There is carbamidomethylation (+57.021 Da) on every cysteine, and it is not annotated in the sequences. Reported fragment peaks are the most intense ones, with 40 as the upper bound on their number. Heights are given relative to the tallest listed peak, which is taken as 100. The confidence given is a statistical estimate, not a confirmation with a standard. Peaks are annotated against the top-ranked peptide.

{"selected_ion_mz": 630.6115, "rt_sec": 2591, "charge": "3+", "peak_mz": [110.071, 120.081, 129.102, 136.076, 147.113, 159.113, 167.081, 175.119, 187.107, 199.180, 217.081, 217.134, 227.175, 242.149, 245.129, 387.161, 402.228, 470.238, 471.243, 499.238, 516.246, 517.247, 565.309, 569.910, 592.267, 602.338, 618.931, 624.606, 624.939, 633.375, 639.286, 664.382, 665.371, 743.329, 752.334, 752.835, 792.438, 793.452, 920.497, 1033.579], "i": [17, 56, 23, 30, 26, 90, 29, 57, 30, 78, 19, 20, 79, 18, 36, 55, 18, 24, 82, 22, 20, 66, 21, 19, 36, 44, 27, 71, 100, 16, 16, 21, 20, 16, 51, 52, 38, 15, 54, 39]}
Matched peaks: nothing assigned
Match: no peptide assigned
Precursor neutral mass: 1888.813 Da

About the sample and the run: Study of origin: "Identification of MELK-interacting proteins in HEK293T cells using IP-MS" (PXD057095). This one is from Homo sapiens. Conditions of this sample: strain: HEK293T; material: cell lysate; extract: anti-FLAG immunoprecipitate, 3×FLAG peptide eluate; time: 48 h after transfection. Proteins were digested with trypsin. Note that the data were acquired on Q Exactive HF with HCD fragmentation.